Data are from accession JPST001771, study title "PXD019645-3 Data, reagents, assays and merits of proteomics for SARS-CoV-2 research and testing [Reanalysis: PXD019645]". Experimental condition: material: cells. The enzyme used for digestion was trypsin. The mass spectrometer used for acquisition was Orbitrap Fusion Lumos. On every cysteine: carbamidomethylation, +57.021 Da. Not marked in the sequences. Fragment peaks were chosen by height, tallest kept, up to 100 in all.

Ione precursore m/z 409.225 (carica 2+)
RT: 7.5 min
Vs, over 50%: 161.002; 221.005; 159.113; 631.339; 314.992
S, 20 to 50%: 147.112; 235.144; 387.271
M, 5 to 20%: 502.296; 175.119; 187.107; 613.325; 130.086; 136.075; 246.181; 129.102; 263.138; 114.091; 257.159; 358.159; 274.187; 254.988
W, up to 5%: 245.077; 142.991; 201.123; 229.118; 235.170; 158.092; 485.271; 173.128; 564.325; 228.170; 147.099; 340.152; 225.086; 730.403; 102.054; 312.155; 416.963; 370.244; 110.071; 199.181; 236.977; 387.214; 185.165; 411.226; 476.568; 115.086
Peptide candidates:
  SVEDLVR [almost certain]
PTMs: none; Theoretical neutral mass: 816.4341 Da; Precursor neutral mass: 816.435 Da; Order not fixed by the main ion series: none
Fragment ions: 175.12 = y(1), 274.19 = y(2), 387.27 = y(3), 502.30 = y(4), 631.34 = y(5), 730.40 = y(6), 187.11 = b(2), 158.09 = y(1)-NH3, 257.16 = y(2)-NH3, 370.24 = y(3)-NH3, 485.27 = y(4)-NH3, 613.33 = y(5)-H2O, 159.11 = a(2), 340.15 = EDL-H2O internal, 358.16 = EDL internal, 102.05 = immonium E